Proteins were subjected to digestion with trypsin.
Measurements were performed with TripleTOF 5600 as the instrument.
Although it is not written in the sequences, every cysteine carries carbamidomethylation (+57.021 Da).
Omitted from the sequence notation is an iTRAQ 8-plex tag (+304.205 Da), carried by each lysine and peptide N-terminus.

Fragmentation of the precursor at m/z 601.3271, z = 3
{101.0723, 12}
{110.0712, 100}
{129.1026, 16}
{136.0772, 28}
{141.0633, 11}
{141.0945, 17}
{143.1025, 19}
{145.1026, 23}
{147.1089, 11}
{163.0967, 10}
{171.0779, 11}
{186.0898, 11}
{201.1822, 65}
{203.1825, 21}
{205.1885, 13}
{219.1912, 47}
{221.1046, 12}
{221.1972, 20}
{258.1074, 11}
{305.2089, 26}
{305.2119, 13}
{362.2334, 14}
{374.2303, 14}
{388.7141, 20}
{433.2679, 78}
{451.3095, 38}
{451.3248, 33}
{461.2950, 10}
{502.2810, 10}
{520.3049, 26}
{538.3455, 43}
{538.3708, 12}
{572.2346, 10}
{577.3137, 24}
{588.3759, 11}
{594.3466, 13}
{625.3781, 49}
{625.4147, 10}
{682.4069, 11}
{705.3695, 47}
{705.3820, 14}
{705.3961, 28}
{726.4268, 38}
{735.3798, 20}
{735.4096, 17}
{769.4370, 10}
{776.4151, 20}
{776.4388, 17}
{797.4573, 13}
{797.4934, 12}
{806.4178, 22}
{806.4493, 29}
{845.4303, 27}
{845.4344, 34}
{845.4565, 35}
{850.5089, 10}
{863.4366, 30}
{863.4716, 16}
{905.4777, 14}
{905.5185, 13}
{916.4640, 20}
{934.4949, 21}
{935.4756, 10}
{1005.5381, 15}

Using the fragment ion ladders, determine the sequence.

Precursor neutral mass is 1800.959 Da (m/z 601.3271, charge state 3+).

With water plus a proton (19.018) as the starting point, the y ladder from the C-terminus reads:
y1 451.3248: +432.3070 = K(+304.21)
y2 538.3455: +87.0207 = S
y3 625.3781: +87.0326 = S
y4 726.4268: +101.0487 = T
y5 797.4573: +71.0305 = A
From the last y ion to the intact peptide (MH+): 1004.51 = residues left unassigned

The b series is read from the N-terminus and starts from a proton (1.007):
b1 433.2679: +432.2606 = Q with the terminal +304.21
b2 520.3049: +87.0370 = S
b3 577.3137: +57.0088 = G
b4 705.3820: +128.0683 = Q
b5 776.4151: +71.0331 = A
b6 863.4366: +87.0215 = S

Between the cleavages of b 863.4366 and y 797.4573, by the precursor mass: 142.08 = possibly A + A

What the steps support is QSGQAS[gap 142.08]ATSSK; they leave the rest open.

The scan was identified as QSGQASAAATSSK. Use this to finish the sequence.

AA weighs 142.074, for the gap of 142.08.
Its calculated mass is 1800.979 Da, and the precursor gives 1800.959.

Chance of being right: 0.99
Fragment ions:
433.2679  b1
625.3781  y3
538.3455  y2
726.4268  y4
845.4344  b6-H2O
451.3248  y1
863.4366  b6
520.3049  b2
577.3137  b3
934.4949  b7
916.4640  b7-H2O
776.4151  b5
1005.5381  b8
705.3820  b4
797.4573  y5
305.2119  intact tag
502.2810  b2-H2O
850.5089  y6-H2O